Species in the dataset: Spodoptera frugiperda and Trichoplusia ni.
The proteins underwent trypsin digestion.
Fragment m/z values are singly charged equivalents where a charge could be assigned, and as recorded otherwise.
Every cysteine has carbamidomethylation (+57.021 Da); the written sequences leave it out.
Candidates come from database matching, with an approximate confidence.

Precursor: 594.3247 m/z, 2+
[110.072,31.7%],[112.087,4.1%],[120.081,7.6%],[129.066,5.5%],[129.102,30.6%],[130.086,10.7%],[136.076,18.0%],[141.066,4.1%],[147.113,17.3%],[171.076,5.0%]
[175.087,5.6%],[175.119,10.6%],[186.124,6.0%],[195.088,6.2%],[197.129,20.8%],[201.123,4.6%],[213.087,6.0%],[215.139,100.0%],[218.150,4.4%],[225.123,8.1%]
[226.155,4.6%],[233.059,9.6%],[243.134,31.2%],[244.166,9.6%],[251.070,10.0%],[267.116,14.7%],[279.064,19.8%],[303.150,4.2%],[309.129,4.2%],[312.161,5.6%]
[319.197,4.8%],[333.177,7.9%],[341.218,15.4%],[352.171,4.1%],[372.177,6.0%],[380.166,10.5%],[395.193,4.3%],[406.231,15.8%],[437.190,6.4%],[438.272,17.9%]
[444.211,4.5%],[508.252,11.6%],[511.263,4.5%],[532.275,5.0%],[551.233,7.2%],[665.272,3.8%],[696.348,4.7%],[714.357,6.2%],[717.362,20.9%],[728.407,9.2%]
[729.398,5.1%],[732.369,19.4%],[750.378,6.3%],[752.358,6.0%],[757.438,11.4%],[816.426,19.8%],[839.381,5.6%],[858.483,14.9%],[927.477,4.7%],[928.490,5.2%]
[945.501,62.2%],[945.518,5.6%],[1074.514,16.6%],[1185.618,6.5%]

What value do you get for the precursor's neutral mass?
In daltons, 1186.635, from (m/z − 1.00728) × 2.

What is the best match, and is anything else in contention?
ELSTYRPPPK
Reliability: 99%

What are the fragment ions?
215.139 -> a2 | 243.134 -> b2 | 129.102 -> y1-H2O | 732.369 -> b6-H2O | 136.076 -> Imm-Y | 438.272 -> y4 | 147.113 -> y1 | 341.218 -> y3 | 858.483 -> y7 | 508.252 -> STYR internal | 757.438 -> y6 | 130.086 -> y1-NH3 | 244.166 -> y2 | 225.123 -> b2-H2O | 750.378 -> b6 | 945.518 -> y8 | 928.490 -> y8-NH3 | 226.155 -> y2-H2O | 112.087 -> Imm-R-NH3

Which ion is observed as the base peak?
That peak, m/z 215.139, is a2: the first 2 residues (EL), charge 1+, minus CO.

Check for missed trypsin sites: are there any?
None present.